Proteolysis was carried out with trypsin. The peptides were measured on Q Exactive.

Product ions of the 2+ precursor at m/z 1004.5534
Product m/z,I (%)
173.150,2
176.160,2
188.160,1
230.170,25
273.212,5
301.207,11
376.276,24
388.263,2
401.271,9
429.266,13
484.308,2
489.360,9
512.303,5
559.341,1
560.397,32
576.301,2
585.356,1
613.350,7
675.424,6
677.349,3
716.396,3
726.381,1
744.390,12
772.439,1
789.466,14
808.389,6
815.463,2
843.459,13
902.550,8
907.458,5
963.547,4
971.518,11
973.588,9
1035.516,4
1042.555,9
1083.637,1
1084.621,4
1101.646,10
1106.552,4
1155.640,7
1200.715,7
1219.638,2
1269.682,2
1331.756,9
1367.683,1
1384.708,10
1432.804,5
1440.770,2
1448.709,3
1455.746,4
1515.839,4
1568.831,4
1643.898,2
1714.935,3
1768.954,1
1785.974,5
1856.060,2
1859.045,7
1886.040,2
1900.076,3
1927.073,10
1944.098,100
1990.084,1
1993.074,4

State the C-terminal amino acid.
Lysine, symbol K.

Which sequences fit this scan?
(tmt)-AQM(ox)TMVQAINDALK(tmt)
Confidence: 0.99
Next best: -

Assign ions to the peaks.
230.170 [tag ion], 273.212 [a1], 301.207 [b1], 376.276 [y1], 401.271 [a2], 429.266 [b2], 489.360 [y2], 512.303 [b3-64], 560.397 [y3], 576.301 [b3], 613.350 [b4-64], 675.424 [y4], 677.349 [b4], 744.390 [b5-64], 772.439 [y5-17], 789.466 [y5], 808.389 [b5], 843.459 [b6-64], 902.550 [y6], 907.458 [b6], 971.518 [b7-64], 973.588 [y7], 1035.516 [b7], 1042.555 [b8-64], 1083.637 [y8-18], 1084.621 [y8-17], 1101.646 [y8], 1106.552 [b8], 1155.640 [b9-64], 1200.715 [y9], 1219.638 [b9], 1269.682 [b10-64], 1331.756 [y10], 1384.708 [b11-64], 1432.804 [y11], 1448.709 [b11], 1455.746 [b12-64], 1515.839 [y12-64], 1568.831 [b13-64], 1643.898 [y13-64]

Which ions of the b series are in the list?
b1, b2, b3, b4, b5, b6, b7, b8, b9 and b11.

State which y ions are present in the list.
y1, y2, y3, y4, y5, y6, y7, y8, y9, y10 and y11.

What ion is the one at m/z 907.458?
At m/z 907.458: b6, corresponding to the first 6 residues (AQMTMV), charge 1+.

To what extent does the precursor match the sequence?
The calculated m/z is 1004.5522, so the error is +1.2 ppm.